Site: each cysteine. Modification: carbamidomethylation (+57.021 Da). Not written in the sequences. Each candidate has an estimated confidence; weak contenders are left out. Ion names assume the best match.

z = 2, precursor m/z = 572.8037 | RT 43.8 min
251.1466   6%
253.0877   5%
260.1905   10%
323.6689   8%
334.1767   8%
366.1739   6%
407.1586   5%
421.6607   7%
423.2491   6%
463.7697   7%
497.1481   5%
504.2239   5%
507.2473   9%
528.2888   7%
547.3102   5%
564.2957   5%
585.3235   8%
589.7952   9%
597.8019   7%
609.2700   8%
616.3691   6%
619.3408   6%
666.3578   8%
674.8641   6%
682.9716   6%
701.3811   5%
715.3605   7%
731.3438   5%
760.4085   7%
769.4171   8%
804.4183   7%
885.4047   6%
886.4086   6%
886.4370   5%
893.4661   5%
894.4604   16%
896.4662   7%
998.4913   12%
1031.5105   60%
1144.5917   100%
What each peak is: 666.36: y5 | 894.46: y7 +DL | 1031.51: y8 +H | 251.15: b2 +IH | 366.17: b3 +D | 885.40: b7 | 998.49: b8 +I | 507.25: y8-H2O²⁺ | 564.30: parent-NH3²⁺ | 1144.59: parent | 886.41: b7 13C
First choice: IHDLQDYIK, 99%
Calculated mass: 1143.5924 Da
Mass error: +0.4 ppm
Share of listed intensity explained: 55%
Backbone bonds with an ion: 6 of 8
Source protein: 2,3-bisphosphoglycerate-independent phosphoglycerate mutase (gpmI, A5FJ26)
Protein's organism: Flavobacterium johnsoniae
Residues whose order the peaks leave open: Q5-Y7

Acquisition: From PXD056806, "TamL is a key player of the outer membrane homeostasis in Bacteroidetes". The specimen is from Flavobacterium johnsoniae. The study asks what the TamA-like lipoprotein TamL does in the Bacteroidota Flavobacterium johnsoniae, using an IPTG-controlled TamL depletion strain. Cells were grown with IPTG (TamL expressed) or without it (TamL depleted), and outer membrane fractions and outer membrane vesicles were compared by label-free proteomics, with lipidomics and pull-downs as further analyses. Conditions of this sample: medium: CYE medium. Cleavage enzyme: trypsin. Measurements were performed with timsTOF Pro as the instrument.